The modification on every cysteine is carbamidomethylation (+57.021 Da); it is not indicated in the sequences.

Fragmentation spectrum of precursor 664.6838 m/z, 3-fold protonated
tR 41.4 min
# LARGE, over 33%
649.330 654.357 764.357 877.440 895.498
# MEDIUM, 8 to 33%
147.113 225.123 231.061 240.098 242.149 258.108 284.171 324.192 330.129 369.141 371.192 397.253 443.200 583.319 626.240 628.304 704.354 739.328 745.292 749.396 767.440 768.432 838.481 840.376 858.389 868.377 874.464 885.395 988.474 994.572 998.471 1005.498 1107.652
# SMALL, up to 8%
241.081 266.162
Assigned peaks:
ion	m/z
y1 +K	147.113
y2 +H	284.171
y3 +L	397.253
y5 +AD	583.319
y6 +A	654.357
y7 +L	767.440
y8 +A	838.481
y9 +G	895.498
y10 +V	994.572
y11 +L	1107.652
b2 +IQ	242.149
b3 +E	371.192
b7	885.395
b8 +L	998.471
y2-H2O	266.162
b2-NH3	225.123
b6-NH3	739.328
internal QE-H2O	240.098
internal QE	258.108
Top hit: IQEQEQELVGALAADLHK (prob. 99%)
Calculated mass: 1991.0324 Da
Mass error: -1.4 ppm
Protein: Aldehyde dehydrogenase, dimeric NADP-preferring (ALDH3A1, P30838)
Protein positions: 37-54
Observed mass: 1991.030 Da

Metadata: Sample origin: Homo sapiens. Recorded for this sample: run type: fraction series; strain: MHCC97H; material: cells; health: hepatocellular carcinoma; method: Q Exactive, data-dependent LC-MS/MS; fraction: fraction 2. Fragmentation by HCD.